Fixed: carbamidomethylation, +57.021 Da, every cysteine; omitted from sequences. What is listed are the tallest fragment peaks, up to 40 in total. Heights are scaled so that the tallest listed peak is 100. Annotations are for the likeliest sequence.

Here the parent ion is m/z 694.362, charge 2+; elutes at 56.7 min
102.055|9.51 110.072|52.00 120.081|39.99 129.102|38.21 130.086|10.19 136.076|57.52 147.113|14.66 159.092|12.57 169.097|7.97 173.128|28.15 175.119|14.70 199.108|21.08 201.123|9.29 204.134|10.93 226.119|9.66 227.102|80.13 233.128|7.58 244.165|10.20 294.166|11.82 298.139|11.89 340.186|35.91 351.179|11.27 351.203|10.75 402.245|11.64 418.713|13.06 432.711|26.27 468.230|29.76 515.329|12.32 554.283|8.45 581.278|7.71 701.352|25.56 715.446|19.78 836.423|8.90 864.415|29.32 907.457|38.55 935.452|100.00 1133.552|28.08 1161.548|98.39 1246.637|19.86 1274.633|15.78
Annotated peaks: y1+ at 175.119; y3+ at 402.245; y4+ at 515.329; y11+ at 1161.548; y11++ at 581.278; y12+ at 1274.633; b7+ at 701.352
ID: LIGSSQDDGLINR
How sure: very strong
Also possible: -
Calculated mass: 1386.7103 Da | Explained intensity: 18% | Taxon: Homo sapiens | Neutral mass: 1386.709 Da | Cleavage: one end was not made by the enzyme

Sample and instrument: Enzymatic digestion was performed using trypsin. Instrument: Q Exactive HF-X.